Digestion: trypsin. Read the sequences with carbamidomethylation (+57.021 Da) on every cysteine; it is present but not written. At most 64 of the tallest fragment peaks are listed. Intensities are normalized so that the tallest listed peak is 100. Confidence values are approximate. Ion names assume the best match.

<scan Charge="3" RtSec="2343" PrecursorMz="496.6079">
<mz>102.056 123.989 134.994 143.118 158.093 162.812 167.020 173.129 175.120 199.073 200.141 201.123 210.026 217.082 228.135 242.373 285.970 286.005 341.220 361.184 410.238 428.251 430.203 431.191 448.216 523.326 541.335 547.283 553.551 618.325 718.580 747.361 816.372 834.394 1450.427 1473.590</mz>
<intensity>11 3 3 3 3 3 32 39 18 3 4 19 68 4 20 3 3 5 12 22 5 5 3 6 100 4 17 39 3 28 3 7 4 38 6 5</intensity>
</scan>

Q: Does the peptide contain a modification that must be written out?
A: No reportable modification.

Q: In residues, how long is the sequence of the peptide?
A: Its length is 14 residues.

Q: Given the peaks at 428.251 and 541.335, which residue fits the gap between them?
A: A residue mass of 113.084, that of leucine or isoleucine (L/I), matches the observed gap of 113.084.

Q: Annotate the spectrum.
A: 175.120 = y1 +R, 361.184 = y3 +GE, 448.216 = y4 +S, 547.283 = y5 +V, 618.325 = y6 +A, 747.361 = y7 +E, 834.394 = y8 +S, 201.123 = b2 +SL, 428.251 = b4 +IN, 541.335 = b5 +L, 158.093 = y1-NH3, 430.203 = y4-H2O, 431.191 = y4-NH3, 410.238 = b4-H2O, 523.326 = b5-H2O, 173.129 = a2, 199.073 = internal SE-H2O, 200.141 = internal IN-CO, 217.082 = internal SE, 228.135 = internal IN, 341.220 = internal LIN, 102.056 = imm. E

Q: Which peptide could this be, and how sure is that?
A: SLINLLSEAVSGER (99%)

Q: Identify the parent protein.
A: HAM1-like N-terminal domain-containing protein (ACA1_157970, L8H976), residues 226 to 239.

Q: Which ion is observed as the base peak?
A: The peak at m/z 448.216 belongs to y4, i.e. the last 4 residues (SGER), charge 1+.

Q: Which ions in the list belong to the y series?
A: y1, y3, y4, y5, y6, y7 and y8.

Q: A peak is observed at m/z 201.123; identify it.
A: At m/z 201.123 the ion is b2, which denotes the first 2 residues (SL), charge 1+.